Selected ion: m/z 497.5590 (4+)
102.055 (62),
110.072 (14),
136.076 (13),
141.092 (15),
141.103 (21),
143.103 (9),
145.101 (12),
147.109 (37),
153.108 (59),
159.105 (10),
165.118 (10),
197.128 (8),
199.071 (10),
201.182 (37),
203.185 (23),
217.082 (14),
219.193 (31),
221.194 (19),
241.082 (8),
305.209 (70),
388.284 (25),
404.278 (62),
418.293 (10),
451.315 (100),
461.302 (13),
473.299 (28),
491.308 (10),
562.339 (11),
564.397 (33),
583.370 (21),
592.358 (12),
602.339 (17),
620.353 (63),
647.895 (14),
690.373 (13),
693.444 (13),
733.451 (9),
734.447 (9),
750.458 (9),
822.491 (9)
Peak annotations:
451.315,y1 +K[+304.2054]
564.397,y2 +L
693.444,y3 +E
822.491,y4 +E
404.278,b1 +[+304.2054]-V
491.308,b2 +S
620.353,b3 +E
733.451,b4 +L
583.370,b5++ +K[+304.2054]
647.895,b6++ +E
473.299,b2-H2O
602.339,b3-H2O
592.358,a3
199.071,int(SE-H2O)
217.082,int(SE)
102.055,Imm-E
305.209,whole tag
Possible peptides:
  [+304.2054]-VSELK[+304.2054]EELK[+304.2054] - 99%
Modifications: an iTRAQ 8-plex tag on the N-terminus, an iTRAQ 8-plex tag on K5 and an iTRAQ 8-plex tag on K9 | Molecular formula: C68[13C]21H155N20[15N]3O26 | Calculated monoisotopic mass: 1986.2129 Da | Intensity explained: 57% | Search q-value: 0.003 | Protein's organism: Capra hircus | Order not shown by the fragments: none

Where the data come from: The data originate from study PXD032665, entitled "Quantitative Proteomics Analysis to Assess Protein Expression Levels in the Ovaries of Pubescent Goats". The sample was taken from Capra hircus. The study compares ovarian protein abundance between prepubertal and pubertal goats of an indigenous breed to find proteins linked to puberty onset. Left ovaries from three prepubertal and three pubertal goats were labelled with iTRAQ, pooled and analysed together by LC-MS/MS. Recorded for this sample: strain: Anhui white goat; material: ovary; itraq mix: prepubertal and pubertal ovaries. The proteins were cleaved with trypsin. The spectra were recorded on Q Exactive HF.